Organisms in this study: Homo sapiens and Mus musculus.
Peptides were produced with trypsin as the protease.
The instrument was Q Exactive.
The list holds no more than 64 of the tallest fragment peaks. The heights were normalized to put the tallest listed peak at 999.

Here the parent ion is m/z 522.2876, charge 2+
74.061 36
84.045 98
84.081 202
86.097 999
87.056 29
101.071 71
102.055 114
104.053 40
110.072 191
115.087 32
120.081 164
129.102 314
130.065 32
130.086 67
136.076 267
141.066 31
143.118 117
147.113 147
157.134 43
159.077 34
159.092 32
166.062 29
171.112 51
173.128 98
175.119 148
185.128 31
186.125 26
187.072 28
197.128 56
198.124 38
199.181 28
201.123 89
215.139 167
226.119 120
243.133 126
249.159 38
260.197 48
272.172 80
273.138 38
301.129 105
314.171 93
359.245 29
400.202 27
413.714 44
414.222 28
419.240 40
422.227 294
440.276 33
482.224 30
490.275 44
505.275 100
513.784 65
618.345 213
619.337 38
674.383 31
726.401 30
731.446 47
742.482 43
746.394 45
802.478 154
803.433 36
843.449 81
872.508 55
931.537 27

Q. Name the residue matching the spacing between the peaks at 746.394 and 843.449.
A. The two peaks differ by 97.055; this matches proline (P), residue mass 97.053.

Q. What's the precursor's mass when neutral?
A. 1042.561 Da, from (m/z − 1.00728) × 2.

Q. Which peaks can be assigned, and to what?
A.
- imm Q-NH3, 84.045
- imm L/I, 86.097
- imm Q, 101.071
- imm F, 120.081
- a2, 173.128
- y1, 175.119
- b2, 201.123
- y2, 272.172
- y7-NH3^2, 413.714
- y3, 419.240
- y7^2, 422.227
- y4, 490.275
- y6, 746.394
- y7, 843.449

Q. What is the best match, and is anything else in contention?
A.
  LSPQQAFPR	confident, 99%